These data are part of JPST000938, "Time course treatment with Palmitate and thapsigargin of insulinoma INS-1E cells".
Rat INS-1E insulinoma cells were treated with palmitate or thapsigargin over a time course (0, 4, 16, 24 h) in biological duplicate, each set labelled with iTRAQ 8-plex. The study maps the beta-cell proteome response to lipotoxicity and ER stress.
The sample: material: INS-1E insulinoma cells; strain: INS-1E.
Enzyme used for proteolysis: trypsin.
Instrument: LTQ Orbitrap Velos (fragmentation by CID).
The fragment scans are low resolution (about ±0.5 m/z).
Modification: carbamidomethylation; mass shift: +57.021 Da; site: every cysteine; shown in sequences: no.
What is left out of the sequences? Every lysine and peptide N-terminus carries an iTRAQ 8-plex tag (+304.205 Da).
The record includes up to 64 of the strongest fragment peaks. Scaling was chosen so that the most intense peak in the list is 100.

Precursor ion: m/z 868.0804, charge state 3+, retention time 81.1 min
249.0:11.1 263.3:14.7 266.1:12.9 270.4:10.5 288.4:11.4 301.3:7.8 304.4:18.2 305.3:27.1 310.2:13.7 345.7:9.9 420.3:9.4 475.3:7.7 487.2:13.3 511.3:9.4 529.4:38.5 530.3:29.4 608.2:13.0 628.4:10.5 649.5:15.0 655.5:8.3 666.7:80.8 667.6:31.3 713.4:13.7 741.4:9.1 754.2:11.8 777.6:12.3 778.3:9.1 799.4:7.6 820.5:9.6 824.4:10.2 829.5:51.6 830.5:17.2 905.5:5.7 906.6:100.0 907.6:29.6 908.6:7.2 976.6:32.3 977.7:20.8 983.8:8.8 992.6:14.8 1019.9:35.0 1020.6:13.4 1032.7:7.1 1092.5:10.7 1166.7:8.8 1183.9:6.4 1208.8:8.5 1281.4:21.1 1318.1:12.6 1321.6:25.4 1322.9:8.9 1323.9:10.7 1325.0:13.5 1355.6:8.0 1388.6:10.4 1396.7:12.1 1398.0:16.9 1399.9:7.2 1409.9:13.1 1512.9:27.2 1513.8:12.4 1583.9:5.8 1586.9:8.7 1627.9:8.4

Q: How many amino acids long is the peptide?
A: 18 residues long.

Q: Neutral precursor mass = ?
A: Subtract 1.00728 from the m/z and multiply the result by 3: 2601.219 Da.

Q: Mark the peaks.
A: y2+ +LR 288.4, y4+ +QL 529.4, y5+ +H 666.7, y6+ +Y 829.5, y7+ +F 976.6, y10+ +DDD 1321.6, y12+ +FD 1583.9, b1+ +D 420.3, b4+ +LDE 777.6, b5+ +E 906.6, b7+ +IF 1166.7, b9+ +DD 1396.7, y4-H2O+ 511.3, y5-NH3+ 649.5, y5+ isotope 667.6, y6+ isotope 830.5, b5+ isotope 907.6, y7+ isotope 977.7

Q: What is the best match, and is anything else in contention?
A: DLDEEIFDDDDFYHQLLR
Confidence: near certain, 99%
Also possible: none

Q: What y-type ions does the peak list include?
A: y2, y4, y5, y6, y7, y10 and y12.